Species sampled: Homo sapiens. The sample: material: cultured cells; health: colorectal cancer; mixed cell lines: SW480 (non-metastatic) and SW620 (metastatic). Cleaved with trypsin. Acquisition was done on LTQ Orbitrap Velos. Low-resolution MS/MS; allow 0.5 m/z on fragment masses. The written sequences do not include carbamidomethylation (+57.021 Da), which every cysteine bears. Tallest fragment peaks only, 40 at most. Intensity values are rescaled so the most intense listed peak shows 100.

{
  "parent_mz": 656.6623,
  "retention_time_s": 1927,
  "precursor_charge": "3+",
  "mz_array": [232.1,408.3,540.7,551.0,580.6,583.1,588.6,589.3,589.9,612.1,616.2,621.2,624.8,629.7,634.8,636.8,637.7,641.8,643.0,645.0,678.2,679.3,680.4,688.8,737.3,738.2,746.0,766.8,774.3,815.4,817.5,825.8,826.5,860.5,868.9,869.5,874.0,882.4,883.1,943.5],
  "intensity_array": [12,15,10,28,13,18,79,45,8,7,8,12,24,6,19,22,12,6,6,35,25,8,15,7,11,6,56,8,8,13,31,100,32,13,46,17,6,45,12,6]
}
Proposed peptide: GFLCNQAPHKHGFLEGR - 0.99
PTMs: only the fixed ones
Chemical formula: C87H130N28O23S
Error: +3.4 ppm
Backbone bonds with an ion: 12 of 16
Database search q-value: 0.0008
Protein: DNA dC->dU-editing enzyme APOBEC-3G (APOBEC3G, Q9HC16)
Protein's organism: Homo sapiens
Residues whose order the peaks leave open: G1-F2, F13-E15, G16-R17
Fragment matches:
m/z 232.1: y2
m/z 621.2: y5
m/z 678.2: y6
m/z 815.4: y7
m/z 408.3: y7^2
m/z 943.5: y8
m/z 540.7: y9^2
m/z 589.3: y10^2
m/z 624.8: y11^2
m/z 688.8: y12^2
m/z 746.0: y13^2
m/z 825.8: y14^2
m/z 551.0: y14^3
m/z 882.4: y15^2
m/z 588.6: y15^3
m/z 868.9: b15^2
m/z 774.3: b7-17
m/z 636.8: b11-18^2
m/z 679.3: y6 M+1